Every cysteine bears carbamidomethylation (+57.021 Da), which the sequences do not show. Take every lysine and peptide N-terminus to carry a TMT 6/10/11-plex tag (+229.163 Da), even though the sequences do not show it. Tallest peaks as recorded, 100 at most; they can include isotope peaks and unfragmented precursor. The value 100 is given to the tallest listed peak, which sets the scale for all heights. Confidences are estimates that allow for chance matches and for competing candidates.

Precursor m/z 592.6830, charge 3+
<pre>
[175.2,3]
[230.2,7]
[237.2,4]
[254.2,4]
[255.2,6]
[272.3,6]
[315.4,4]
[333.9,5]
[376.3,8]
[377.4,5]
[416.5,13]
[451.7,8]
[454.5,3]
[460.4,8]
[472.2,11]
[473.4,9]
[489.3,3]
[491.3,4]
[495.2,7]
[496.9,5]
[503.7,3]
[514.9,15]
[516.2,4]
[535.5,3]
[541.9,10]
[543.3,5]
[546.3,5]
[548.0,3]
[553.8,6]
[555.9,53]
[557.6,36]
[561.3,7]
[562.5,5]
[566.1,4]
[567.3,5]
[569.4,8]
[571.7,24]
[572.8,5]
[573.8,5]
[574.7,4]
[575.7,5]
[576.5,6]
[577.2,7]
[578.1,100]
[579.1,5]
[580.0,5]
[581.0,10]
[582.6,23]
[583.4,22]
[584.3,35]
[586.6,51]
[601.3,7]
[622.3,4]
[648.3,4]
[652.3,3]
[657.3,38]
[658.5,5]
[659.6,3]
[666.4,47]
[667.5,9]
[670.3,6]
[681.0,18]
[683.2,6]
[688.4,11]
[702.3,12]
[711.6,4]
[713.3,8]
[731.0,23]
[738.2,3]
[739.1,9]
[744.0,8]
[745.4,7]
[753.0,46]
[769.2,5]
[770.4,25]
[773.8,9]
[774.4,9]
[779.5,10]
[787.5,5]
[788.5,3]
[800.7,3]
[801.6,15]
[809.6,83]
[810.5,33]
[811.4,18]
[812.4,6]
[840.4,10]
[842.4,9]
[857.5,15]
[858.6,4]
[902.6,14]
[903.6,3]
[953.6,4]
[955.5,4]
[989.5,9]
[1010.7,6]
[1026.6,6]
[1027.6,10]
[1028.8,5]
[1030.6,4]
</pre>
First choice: GEGLAISPRPPVTPR, 0.99
Modified residues: only the fixed ones
Share of listed intensity explained: 32%
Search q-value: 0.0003
Protein's organism: Paratrimastix pyriformis
Assignments: 555.9: b9^2+ | 586.6: p-H2O^3+ | 666.4: y6 | 753.0: b13^2+ | 657.3: b5 | 770.4: b6 | 681.0: y13^2+ | 801.6: b14^2+ | 857.5: b7 | 702.3: b12^2+ | 472.2: y4 | 989.5: y9-NH3 | 667.5: y6 isotope | 569.4: y5 | 744.0: b13-H2O^2+ | 460.4: y8^2+ | 272.3: y2 | 858.6: b7 isotope | 175.2: y1

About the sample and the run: This sample is of Paratrimastix pyriformis origin. Sample conditions: material: cells; tmt channels: differential centrifugation subcellular fractions (LOPIT). The proteins were cleaved with trypsin. MS/MS on Orbitrap Fusion, fragmentation by CID. Fragment masses are of low resolution, good to about 0.5 m/z.